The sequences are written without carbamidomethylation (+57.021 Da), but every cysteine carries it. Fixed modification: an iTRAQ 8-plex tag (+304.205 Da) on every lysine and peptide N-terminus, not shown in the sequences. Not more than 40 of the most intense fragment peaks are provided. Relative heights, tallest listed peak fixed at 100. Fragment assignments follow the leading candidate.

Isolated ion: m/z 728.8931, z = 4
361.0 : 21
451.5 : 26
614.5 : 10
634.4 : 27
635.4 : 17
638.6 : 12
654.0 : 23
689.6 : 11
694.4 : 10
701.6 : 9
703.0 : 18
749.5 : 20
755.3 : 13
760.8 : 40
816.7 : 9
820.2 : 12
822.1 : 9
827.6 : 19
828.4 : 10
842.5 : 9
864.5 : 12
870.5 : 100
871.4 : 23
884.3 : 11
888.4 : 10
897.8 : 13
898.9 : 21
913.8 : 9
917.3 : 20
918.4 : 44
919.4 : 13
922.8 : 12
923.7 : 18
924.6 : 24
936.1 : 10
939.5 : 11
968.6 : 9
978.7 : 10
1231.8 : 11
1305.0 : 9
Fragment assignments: y(1) (451.5); y(3)++ (361.0); y(5) (978.7); y(10)++ (755.3); y(12)++ (884.3); y(16)+++ (760.8); b(3) (634.4); b(4) (749.5); b(8)++ (638.6); b(9)++ (703.0); b(13)++ (918.4); b(18)++ (1231.8)
Sequences that fit:
1. SIEDRIQEEASCLVEELRK (very high, 99%)
Formula: C109[13C]14H210N34[15N]2O42S
Calculated mass: 2911.5534 Da
Bond coverage: 9 of 18
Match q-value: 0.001

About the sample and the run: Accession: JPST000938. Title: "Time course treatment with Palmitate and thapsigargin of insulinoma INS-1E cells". Sampled organism(s): Rattus rattus. The sample: material: INS-1E insulinoma cells; strain: INS-1E. Proteolytic enzyme: trypsin. Setup: LTQ Orbitrap Velos, CID. Fragment m/z values are accurate only to about 0.5.